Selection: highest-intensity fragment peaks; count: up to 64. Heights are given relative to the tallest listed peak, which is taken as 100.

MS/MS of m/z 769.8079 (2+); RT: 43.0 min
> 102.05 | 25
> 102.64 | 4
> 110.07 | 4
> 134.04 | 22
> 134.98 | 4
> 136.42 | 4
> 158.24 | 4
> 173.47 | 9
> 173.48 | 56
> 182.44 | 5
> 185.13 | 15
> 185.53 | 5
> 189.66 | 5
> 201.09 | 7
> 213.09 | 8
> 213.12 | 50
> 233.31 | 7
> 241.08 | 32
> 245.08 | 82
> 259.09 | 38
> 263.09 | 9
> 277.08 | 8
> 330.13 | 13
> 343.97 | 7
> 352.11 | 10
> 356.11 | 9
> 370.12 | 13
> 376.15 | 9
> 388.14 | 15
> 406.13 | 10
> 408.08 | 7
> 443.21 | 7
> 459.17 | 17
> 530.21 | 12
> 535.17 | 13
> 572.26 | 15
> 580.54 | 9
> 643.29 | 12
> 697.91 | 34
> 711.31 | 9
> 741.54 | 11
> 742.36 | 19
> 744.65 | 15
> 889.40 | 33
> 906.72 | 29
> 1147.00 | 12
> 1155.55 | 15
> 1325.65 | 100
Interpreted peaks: y1+ +D = 134.04, y2+ +E = 263.09, b2+ +IA = 185.13, b4+ +EE = 443.21, b5+ +E = 572.26, b6+ +A = 643.29, b7+ +V = 742.36, b8+ +M[+15.9949] = 889.40, y2-H2O+ = 245.08, int AEE = 330.13, int EEE-H2O = 370.12, int VM[+15.9949]E = 376.15, int EEE = 388.14, int M[+15.9949]EE = 406.13, int AEEE = 459.17, int M[+15.9949]EEE = 535.17, imm. E = 102.05
Peptide matches:
* IAEEEAVM[+15.9949]EEEED, 99%
Mods: oxidation on M8 | Formula: C61H95N13O31S | Theoretical neutral mass: 1537.5978 Da | Intensity explained: 38% | Cleavages seen: 8 of 12 | From protein: Next to BRCA1 gene 1 protein (NBR1, Q14596) | Residues: 695-707 | Taxon: Homo sapiens | Order not fixed by the main ion series: I1-A2

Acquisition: Sample organism: Homo sapiens. Conditions of this sample: material: B lymphoblastoid cells (EBV-transformed), HLA-DQ8 immunopurified peptides; extract: anti-HLA-DQ immunoaffinity, acid elution. Digestion protocol: none (no protease). Instrument: Orbitrap Fusion.